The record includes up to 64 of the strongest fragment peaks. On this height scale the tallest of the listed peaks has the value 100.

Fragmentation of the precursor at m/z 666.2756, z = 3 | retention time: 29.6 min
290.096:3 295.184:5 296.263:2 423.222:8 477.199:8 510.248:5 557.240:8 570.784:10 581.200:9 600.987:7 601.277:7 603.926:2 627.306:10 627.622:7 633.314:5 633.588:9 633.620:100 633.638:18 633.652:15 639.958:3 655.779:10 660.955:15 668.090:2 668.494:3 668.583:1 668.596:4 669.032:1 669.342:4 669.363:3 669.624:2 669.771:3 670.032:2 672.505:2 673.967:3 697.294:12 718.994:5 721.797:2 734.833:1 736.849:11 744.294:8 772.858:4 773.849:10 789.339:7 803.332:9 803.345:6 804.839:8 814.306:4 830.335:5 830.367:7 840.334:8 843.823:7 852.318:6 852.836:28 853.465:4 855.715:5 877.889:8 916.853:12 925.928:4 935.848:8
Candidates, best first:
1. RES[Phospho]QSEREEFESEFK, probability 70%
2. RESQS[Phospho]EREEFESEFK, probability 30%
Same sequence; the site is what is uncertain.
Interpreted peaks for the first candidate:
423.222	y3
477.199	b7^2
510.248	y4
557.240	b9-H3PO4^2
581.200	b4
633.620	prec-H3PO4^3
744.294	b11^2
772.858	y12^2
803.345	b13-H3PO4^2
843.823	b13-NH3^2
852.318	b13^2
916.853	b14-H2O^2

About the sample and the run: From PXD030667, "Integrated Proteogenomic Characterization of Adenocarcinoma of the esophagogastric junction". Organism(s): Homo sapiens. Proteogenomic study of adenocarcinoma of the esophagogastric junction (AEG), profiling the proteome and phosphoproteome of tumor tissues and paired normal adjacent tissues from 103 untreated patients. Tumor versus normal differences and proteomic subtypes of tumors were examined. Proteins were subjected to digestion with trypsin. Spectrometer: autoflex.